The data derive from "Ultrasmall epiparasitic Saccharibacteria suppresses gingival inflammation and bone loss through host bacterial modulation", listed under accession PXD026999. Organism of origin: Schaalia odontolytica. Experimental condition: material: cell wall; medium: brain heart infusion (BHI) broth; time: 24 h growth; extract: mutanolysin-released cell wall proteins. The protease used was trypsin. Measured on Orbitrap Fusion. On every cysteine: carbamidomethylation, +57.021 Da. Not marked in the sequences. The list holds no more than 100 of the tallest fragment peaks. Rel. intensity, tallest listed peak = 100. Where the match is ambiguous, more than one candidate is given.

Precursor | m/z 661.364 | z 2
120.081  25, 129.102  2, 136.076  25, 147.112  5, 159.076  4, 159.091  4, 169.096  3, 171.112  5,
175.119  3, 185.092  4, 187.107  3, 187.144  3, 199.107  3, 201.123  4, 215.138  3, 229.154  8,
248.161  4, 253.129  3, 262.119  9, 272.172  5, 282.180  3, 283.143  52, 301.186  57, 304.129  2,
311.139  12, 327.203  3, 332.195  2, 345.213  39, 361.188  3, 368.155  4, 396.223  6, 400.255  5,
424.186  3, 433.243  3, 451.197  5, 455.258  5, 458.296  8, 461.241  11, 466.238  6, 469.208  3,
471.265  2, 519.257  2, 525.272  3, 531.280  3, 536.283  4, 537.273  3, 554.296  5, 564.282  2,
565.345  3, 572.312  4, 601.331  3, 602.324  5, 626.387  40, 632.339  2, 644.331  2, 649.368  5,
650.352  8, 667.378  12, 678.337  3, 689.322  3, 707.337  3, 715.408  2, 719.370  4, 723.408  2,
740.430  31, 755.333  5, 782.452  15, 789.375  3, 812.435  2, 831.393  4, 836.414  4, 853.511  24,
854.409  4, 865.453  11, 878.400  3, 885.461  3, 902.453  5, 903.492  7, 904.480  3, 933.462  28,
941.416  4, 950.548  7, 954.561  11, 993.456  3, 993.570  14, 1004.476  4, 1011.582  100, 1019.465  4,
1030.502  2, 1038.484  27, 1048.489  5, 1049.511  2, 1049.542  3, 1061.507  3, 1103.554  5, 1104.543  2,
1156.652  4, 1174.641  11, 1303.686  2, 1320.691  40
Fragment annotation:
147.112  y1 +K
248.161  y2 +T
345.213  y3 +P
458.296  y4 +L
626.387  y6 +PA
740.430  y7 +N
853.511  y8 +I
954.561  y9 +T
1011.582  y10 +G
1174.641  y11 +Y
311.139  b2 +FY
368.155  b3 +G
469.208  b4 +T
129.102  y1-18
327.203  y3-18
723.408  y7-17
993.570  y10-18
451.197  b4-18
564.282  b5-18
283.143  a2
159.076  int(GT)
169.096  int(PA)
171.112  int(PT-28)
187.144  int(TI-28)
199.107  int(PT)
215.138  int(TI)
282.180  int(PAL)
396.223  int(INPA)
120.081  imm(F)
136.076  imm(Y)
Interpretation: FYGTINPALPTK, 99%
Mods: none; Share of listed intensity explained: 51%; Bonds covered: 10 of 11; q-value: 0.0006; From protein: Collagen-binding protein (APY09_01955, A0A0V8RYL5); Location: 546-557; Precursor neutral mass: 1320.713 Da; Specificity: one end was not made by the enzyme; Order taken from the database: P7-A8